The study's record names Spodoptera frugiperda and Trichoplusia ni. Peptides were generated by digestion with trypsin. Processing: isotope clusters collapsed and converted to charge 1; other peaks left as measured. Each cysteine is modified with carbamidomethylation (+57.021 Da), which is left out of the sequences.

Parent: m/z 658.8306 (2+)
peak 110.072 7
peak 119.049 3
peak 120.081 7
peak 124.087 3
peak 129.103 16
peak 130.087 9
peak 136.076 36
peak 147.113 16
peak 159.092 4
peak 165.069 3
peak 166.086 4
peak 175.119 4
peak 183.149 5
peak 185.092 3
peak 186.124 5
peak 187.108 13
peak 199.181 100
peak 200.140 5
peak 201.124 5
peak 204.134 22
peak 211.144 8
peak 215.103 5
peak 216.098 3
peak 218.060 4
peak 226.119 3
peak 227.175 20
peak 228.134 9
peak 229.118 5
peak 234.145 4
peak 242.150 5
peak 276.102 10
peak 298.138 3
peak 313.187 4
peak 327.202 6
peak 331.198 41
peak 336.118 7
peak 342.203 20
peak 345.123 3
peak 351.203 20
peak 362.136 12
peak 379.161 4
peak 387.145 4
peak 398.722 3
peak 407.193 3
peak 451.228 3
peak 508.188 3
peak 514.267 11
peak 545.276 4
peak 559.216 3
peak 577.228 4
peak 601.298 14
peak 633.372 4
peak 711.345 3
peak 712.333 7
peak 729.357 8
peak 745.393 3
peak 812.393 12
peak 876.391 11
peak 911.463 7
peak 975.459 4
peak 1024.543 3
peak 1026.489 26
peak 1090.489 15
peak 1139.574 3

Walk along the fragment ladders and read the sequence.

Precursor m/z 658.8306, charge 2+, neutral mass 1315.647 Da.

Reading from the C-terminal end, the y series starts at water plus a proton (19.018):
y1 147.113: +128.095 = K
y2 204.134: +57.021 = G
y3 351.203: +147.069 = F
y4 514.267: +163.064 = Y
y5 601.298: +87.031 = S
y6 729.357: +128.059 = Q
y7 876.391: +147.034 = M(+15.99)
y8 975.459: +99.068 = V
y9 1090.489: +115.030 = D
Between the last y ion and the whole peptide (MH+): 226.16 = a gap consistent with L/I + L/I

b series, read from the N-terminus, beginning at a proton (1.007):
b2 227.175: +226.168 = a gap consistent with L/I + L/I
b3 342.203: +115.028 = D

Combined: (226.168 Da)DVM(+15.99)QSYFGK. These steps give only the mass of each gap.

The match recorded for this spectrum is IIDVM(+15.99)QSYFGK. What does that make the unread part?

Gap 226.168 -> II (226.168)
The whole peptide comes to 1315.648 Da, against 1315.647 measured.

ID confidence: 0.99
Peak assignments: 147.113 is y1, 204.134 is y2, 351.203 is y3, 514.267 is y4, 601.298 is y5, 729.357 is y6, 876.391 is y7, 975.459 is y8, 1090.489 is y9, 227.175 is b2, 342.203 is b3, 129.103 is y1-H2O, 130.087 is y1-NH3, 186.124 is y2-H2O, 187.108 is y2-NH3, 711.345 is y6-H2O, 712.333 is y6-NH3, 812.393 is y7-CH4SO, 911.463 is y8-CH4SO, 1026.489 is y9-CH4SO, 1139.574 is y10-CH4SO, 199.181 is a2, 201.124 is internal ID-CO, 215.103 is internal DV, 216.098 is internal QS, 229.118 is internal ID, 276.102 is internal M(+15.99)Q, 362.136 is internal DVM(+15.99), 379.161 is internal QSY, 120.081 is imm F, 136.076 is imm Y